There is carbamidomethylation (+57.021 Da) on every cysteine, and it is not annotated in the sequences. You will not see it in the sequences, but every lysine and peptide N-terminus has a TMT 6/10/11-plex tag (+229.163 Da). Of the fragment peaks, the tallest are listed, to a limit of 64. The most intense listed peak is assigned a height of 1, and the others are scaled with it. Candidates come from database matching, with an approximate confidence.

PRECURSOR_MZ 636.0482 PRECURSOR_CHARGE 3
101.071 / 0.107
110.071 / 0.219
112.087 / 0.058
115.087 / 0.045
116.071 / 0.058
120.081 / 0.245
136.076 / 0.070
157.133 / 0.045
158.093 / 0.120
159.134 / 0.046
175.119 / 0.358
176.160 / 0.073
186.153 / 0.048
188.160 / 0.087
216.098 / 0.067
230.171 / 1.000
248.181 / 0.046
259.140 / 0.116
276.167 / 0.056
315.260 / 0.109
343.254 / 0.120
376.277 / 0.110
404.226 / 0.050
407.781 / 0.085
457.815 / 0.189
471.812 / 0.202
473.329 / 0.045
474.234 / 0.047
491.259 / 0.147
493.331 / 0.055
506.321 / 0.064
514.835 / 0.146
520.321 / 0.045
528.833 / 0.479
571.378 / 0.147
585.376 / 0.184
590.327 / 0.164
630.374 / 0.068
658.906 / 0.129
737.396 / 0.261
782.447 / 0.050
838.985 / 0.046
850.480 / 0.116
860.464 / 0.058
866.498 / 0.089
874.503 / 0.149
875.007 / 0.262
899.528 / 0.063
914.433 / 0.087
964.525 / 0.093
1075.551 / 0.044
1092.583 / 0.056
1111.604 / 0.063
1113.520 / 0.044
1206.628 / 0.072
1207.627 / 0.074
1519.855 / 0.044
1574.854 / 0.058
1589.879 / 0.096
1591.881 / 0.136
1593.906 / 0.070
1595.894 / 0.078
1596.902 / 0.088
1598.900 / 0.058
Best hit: LKNQNIFVSQTR, 99%
Molecular formula: C79[13C]8H146N22[15N]2O23 | Precursor mass error: +1.4 ppm | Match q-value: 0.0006 | Measured neutral mass: 1905.123 Da | Residues whose order the peaks leave open: none
Peak assignments: 101.07 [Imm-Q], 112.09 [Imm-R-NH3], 120.08 [Imm-F], 158.09 [y1-NH3+], 175.12 [y1+], 216.10 [SQ internal], 230.17 [cleaved tag], 259.14 [y2-NH3+], 276.17 [y2+], 315.26 [a1+], 343.25 [b1+], 404.23 [y3+], 407.78 [b3++], 471.81 [b4++], 474.23 [y4-NH3+], 491.26 [y4+], 520.32 [b5-NH3++], 528.83 [b5++], 585.38 [b6++], 590.33 [y5+], 630.37 [precursor-NH3+++], 658.91 [b7++], 737.40 [y6+], 782.45 [y11++], 850.48 [y7+], 964.53 [y8+], 1075.55 [y9-NH3+], 1092.58 [y9+], 1206.63 [y10+], 1207.63 [y10+ iso1]

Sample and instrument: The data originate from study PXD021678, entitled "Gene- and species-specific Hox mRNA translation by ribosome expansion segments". The sample originates from Mus musculus. Experimental condition: strain: C3H/10T1/2; material: cell lysate; extract: 4xS1m aptamer RNA pulldown, RNase A eluate. Peptides were generated by digestion with trypsin. Precursors were fragmented using HCD; instrument: LTQ Orbitrap Elite.